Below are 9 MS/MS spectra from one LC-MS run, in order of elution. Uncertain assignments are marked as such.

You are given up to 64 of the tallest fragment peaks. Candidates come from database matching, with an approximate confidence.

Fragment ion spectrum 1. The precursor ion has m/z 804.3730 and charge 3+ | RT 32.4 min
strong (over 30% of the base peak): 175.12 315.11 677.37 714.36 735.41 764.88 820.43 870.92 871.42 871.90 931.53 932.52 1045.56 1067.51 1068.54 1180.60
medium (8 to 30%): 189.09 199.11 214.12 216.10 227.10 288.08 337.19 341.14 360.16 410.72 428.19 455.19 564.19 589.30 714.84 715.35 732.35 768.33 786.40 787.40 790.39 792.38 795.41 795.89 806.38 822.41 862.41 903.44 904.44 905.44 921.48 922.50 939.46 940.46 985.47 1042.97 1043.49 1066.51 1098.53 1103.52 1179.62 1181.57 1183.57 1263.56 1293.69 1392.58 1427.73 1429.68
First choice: DTPENNPDTPFDFTPENYK[+14.0157]R (doubtful) or DTPENNPDTPFDFTPE[+14.0157]NYKR (doubtful)
Positional isomers that this scan does not fully resolve.
Assignments (top candidate): 175.12 is y1, 189.09 is a2, 360.16 is int(PFD), 410.72 is y6++, 455.19 is int(PENN), 714.36 is y11++, 732.35 is y18+++, 764.88 is y12++, 820.43 is y6, 862.41 is y14-NH3++, 870.92 is y14++, 871.42 is y14++ isotope, 904.44 is y7-NH3, 921.48 is y7, 1068.54 is y8, 1183.57 is y9

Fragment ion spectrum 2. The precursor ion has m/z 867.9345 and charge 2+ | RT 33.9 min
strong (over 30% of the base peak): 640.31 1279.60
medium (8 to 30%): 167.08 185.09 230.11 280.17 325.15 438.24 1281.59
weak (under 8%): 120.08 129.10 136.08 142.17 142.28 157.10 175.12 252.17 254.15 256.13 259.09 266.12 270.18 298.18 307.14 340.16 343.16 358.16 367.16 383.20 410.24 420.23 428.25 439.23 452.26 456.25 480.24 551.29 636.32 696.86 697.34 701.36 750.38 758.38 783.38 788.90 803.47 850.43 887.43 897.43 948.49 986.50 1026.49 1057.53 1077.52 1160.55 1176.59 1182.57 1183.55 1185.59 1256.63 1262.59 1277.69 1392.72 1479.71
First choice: SAPSIPK[+27.9949]ENFSC[+57.0215]LTR (fairly confident)
Modifications: formylation on K7 and carbamidomethylation on C12
Formula: C74H119N21O25S
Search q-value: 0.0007
Order not fixed by the main ion series: S1-A2, S11-T14
Assignments: 120.08 is imm F, 157.10 is int(PS-CO), 167.08 is int(PS-H2O), 175.12 is y1, 185.09 is int(PS), 254.15 is int(PK[+27.9949]), 256.13 is b3, 280.17 is int(PSI-H2O), 298.18 is int(PSI), 325.15 is b4-H2O, 343.16 is b4, 383.20 is int(PK[+27.9949]E), 428.25 is a5, 438.24 is b5-H2O, 456.25 is b5, 636.32 is y5, 640.31 is y10++, 696.86 is y11++, 783.38 is y6, 788.90 is y13++, 897.43 is y7, 1026.49 is y8, 1182.57 is y9, 1262.59 is y10-NH3, 1279.60 is y10, 1392.72 is y11, 1479.71 is y12

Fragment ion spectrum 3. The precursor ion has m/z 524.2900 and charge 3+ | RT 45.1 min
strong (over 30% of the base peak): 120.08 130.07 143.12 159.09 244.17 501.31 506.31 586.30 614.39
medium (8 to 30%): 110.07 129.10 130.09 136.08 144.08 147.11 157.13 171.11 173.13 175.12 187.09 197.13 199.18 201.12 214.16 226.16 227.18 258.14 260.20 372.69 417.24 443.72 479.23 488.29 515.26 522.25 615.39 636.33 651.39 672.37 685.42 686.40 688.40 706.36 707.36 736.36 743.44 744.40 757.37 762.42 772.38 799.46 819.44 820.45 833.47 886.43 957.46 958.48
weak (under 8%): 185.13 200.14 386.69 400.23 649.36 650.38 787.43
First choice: AK[+14.0157]WDAWNALGSLPK (fairly confident)
Modifications: methylation on K2
Formula: C74H111N19O19
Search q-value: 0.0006
Order not fixed by the main ion series: A1-K2, G10-L12
Assignments: 129.10 is y1-H2O, 130.09 is y1-NH3, 143.12 is int(LG-CO), 147.11 is y1, 157.13 is int(AL-CO), 159.09 is imm W, 171.11 is int(LG), 173.13 is int(SL-CO), 185.13 is int(AL), 197.13 is b2-NH3, 201.12 is int(SL), 214.16 is b2, 226.16 is y2-H2O, 244.17 is y2, 258.14 is int(LGS), 386.69 is b6++, 400.23 is b3, 443.72 is b7++, 479.23 is b8++, 501.31 is y5, 515.26 is b4, 586.30 is b5, 614.39 is y6, 685.42 is y7, 772.38 is b6, 799.46 is y8, 886.43 is b7, 957.46 is b8

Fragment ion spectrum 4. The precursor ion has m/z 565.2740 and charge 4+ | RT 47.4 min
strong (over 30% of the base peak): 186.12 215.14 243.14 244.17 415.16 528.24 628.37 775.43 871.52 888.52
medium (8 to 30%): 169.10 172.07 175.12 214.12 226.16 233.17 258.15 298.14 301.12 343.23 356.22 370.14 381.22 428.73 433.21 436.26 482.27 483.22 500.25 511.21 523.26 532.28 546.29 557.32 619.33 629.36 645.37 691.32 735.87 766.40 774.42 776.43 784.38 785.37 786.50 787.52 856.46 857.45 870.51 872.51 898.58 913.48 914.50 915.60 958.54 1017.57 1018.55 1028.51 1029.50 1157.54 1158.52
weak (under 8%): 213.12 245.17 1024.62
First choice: [+57.0215]-GGENIYPAELEDFFHTHPK (leaning)
Assignments: 172.07 is b2, 226.16 is y2-H2O, 244.17 is y2, 298.14 is int(PAE), 301.12 is b3, 381.22 is y3, 415.16 is b4, 482.27 is y4, 500.25 is a5, 511.21 is b5-NH3, 523.26 is y13+++, 528.24 is b5, 619.33 is y5, 691.32 is y11-H2O++, 735.87 is y12++, 766.40 is y6, 784.38 is y13++, 913.48 is y7, 1028.51 is y8, 1157.54 is y9

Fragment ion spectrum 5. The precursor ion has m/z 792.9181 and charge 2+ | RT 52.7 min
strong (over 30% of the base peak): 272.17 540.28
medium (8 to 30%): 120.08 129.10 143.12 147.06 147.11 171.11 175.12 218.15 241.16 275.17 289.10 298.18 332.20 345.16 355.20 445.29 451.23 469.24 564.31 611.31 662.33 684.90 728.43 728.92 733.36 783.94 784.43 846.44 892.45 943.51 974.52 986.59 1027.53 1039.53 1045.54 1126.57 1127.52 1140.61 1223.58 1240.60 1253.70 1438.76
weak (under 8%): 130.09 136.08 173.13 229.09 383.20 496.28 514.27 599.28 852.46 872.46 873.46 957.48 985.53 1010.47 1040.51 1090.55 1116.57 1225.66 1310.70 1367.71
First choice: [+27.9949]-IVGGNAAQLAQFDPR (fairly confident)
Modifications: formylation on the N-terminus
Formula: C69H109N21O22
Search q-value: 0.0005
Order not fixed by the main ion series: I1-V2, Q11-D13
Assignments: 120.08 is imm F, 175.12 is y1, 229.09 is int(GGN), 241.16 is b2, 272.17 is y2, 298.18 is b3, 355.20 is b4, 451.23 is b5-H2O, 469.24 is b5, 514.27 is y9-H2O++, 540.28 is b6, 611.31 is b7, 662.33 is y5, 733.36 is y6, 846.44 is y7, 852.46 is b9, 957.48 is y8-NH3, 974.52 is y8, 1027.53 is y9-H2O, 1045.54 is y9, 1116.57 is y10

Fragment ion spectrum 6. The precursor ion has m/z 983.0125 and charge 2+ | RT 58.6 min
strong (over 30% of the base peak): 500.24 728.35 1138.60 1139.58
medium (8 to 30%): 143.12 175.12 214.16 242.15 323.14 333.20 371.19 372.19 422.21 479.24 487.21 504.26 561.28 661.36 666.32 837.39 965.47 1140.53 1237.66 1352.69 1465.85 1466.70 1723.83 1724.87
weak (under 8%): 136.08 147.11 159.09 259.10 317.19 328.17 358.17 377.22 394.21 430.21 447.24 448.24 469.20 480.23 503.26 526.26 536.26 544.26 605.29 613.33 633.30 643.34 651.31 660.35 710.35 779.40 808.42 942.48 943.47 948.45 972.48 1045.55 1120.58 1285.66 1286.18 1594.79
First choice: [+57.0215]-LAEELDVPVYLYGEAAR (leaning)
Assignments: 136.08 is imm Y, 143.12 is a1, 175.12 is y1, 214.16 is a2, 242.15 is b2, 259.10 is int(EE), 317.19 is y3, 371.19 is b3, 500.24 is b4, 503.26 is y5, 561.28 is y10-NH3++, 613.33 is b5, 666.32 is y6, 710.35 is b6-H2O, 728.35 is b6, 779.40 is y7, 942.48 is y8, 1120.58 is y10-H2O, 1138.60 is y10, 1237.66 is y11, 1352.69 is y12, 1594.79 is y14, 1723.83 is y15

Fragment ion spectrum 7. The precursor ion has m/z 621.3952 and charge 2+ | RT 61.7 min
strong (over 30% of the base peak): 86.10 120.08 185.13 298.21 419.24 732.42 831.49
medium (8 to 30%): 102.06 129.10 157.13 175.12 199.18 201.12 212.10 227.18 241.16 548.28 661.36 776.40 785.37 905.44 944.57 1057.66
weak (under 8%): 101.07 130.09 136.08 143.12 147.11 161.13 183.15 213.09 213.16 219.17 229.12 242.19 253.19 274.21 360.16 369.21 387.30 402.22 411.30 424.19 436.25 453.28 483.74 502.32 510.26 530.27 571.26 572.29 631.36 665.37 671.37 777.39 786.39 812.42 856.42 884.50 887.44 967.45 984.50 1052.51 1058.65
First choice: unknown

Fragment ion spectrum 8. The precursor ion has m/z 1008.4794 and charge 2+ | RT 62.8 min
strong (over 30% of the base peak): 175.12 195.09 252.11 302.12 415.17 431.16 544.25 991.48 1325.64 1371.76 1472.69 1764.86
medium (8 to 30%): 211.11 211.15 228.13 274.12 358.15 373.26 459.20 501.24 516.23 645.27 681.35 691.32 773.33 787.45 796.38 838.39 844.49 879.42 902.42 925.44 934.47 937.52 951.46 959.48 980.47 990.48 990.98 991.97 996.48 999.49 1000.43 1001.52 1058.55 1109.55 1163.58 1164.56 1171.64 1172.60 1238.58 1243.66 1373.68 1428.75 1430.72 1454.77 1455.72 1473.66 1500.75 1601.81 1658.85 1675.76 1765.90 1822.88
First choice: [+27.9949]-C[+57.0215]LELFSELAEDKENYK (fairly confident)
Modifications: formylation on the N-terminus and carbamidomethylation on C1
Formula: C88H134N20O32S
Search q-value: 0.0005
Order not fixed by the main ion series: C1-L2, K12-K16
Assignments: 274.12 is a2, 302.12 is b2, 431.16 is b3, 544.25 is b4, 681.35 is y5, 691.32 is b5, 796.38 is y6, 925.44 is y7, 996.48 is y8, 1109.55 is y9, 1238.58 is y10, 1325.64 is y11, 1472.69 is y12

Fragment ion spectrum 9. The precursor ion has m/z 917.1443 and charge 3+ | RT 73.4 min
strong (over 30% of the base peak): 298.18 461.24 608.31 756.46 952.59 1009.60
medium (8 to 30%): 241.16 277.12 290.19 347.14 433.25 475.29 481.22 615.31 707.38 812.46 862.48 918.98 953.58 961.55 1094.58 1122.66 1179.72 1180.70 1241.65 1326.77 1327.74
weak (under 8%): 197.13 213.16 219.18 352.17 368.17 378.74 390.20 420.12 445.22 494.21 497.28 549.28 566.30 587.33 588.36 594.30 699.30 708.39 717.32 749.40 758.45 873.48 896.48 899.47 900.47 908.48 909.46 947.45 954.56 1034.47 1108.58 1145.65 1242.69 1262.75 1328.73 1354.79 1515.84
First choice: [+27.9949]-IVGYFVSGC[+57.0215]DPSIM[+15.9949]GIGPVPAISGALK (fairly confident)
Modifications: formylation on the N-terminus, carbamidomethylation on C9 and oxidation on M14
Formula: C124H197N29O37S2
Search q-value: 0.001
Order not fixed by the main ion series: I1-V2, S7-D10, P11-I13, G15-I16, P18-V19, P20-A21, S23-K27
Assignments: 197.13 is int(PV), 213.16 is a2, 241.16 is b2, 298.18 is b3, 368.17 is int(GYF), 378.74 is y8++, 420.12 is int(SGC[+57.0215]D), 461.24 is b4, 475.29 is y5, 497.28 is int(PAISGA), 588.36 is y6, 608.31 is b5, 707.38 is b6, 756.46 is y8, 812.46 is y17++, 952.59 is y10, 1009.60 is y11, 1179.72 is y13, 1262.75 is y14-CH4SO, 1326.77 is y14

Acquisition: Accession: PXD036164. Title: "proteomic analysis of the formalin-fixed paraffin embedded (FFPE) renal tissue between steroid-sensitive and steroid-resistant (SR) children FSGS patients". The sample under study is from Homo sapiens. Sample details: material: kidney biopsy, formalin-fixed paraffin-embedded; clinical group: focal segmental glomerulosclerosis (children). The peptides come from proteins digested with trypsin. Data were collected with HCD fragmentation on Q Exactive HF.